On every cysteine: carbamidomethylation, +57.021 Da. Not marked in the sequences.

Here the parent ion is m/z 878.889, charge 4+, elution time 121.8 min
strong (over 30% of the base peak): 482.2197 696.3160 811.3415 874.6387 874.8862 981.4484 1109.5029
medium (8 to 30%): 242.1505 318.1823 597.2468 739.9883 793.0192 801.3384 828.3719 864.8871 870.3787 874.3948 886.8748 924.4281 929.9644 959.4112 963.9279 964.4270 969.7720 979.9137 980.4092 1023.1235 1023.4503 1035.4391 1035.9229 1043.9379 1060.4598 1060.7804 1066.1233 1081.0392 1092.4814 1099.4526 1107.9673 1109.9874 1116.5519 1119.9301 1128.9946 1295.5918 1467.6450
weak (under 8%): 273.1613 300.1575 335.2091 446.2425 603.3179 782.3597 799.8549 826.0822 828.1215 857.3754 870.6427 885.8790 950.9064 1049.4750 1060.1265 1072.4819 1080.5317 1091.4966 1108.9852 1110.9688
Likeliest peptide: GFLQCGVSTGLAGFSAPNDKGDWQGLDVDFCR plus a calcium ion in place of two protons (+37.947 Da), site not determined
Confidence: tentative
Neutral mass: 3511.527 Da
Fragment matches: 242.1505 is internal LQ, 318.1823 is b3, 446.2425 is b4, 482.2197 is y3, 597.2468 is y4, 696.3160 is y5, 811.3415 is y6, 874.3948 is parent-H2O(4+), 874.6387 is parent-NH3(4+), 874.8862 is parent-NH3(4+) 13C, 924.4281 is y7, 964.4270 is y8-NH3, 969.7720 is y27(3+), 980.4092 is y16(2+), 981.4484 is y8, 1023.1235 is y28(3+), 1023.4503 is b20(2+), 1091.4966 is y9-H2O, 1092.4814 is y9-NH3, 1109.5029 is y9, 1295.5918 is y10, 1467.6450 is y12

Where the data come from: Protein cleavage by trypsin. Recorded on Q Exactive.